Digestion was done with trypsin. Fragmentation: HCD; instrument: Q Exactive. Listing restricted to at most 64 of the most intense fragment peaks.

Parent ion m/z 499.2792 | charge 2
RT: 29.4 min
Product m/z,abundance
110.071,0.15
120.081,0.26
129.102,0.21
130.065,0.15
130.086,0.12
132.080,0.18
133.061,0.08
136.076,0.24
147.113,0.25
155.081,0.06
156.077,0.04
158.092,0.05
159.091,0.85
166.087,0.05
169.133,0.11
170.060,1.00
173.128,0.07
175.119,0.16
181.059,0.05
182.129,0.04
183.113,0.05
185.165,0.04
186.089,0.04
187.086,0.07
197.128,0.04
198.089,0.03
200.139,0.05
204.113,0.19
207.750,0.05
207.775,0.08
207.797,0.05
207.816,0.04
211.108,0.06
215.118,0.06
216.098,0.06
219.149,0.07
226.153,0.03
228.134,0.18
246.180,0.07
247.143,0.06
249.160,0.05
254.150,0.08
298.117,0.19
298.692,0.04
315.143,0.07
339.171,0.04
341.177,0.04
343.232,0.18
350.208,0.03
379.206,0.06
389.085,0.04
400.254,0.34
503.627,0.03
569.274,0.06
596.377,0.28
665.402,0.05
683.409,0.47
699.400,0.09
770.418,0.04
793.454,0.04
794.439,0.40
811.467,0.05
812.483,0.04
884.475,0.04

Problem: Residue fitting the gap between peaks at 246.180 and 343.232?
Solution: Measured gap 97.052 versus residue mass 97.053: a match to proline (P).

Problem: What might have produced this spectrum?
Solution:
- WQSPVGPVK (99%)

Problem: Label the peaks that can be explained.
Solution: 129.10 = y1-H2O | 130.09 = y1-NH3 | 147.11 = y1 | 155.08 = internal-GP | 159.09 = imm(W) | 169.13 = internal-PV-CO | 197.13 = internal-PV | 198.09 = internal-QS-H2O | 216.10 = internal-QS | 246.18 = y2 | 254.15 = internal-PVG | 298.12 = b2-NH3 | 298.69 = y6 2+ | 315.14 = b2 | 343.23 = y3 | 400.25 = y4 | 596.38 = y6 | 665.40 = y7-H2O | 683.41 = y7 | 793.45 = y8-H2O | 794.44 = y8-NH3 | 811.47 = y8

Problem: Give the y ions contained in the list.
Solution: y1, y2, y3, y4, y6, y7 and y8.

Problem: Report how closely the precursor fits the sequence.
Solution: From the calculated m/z, 499.2769, an error of +4.6 ppm follows.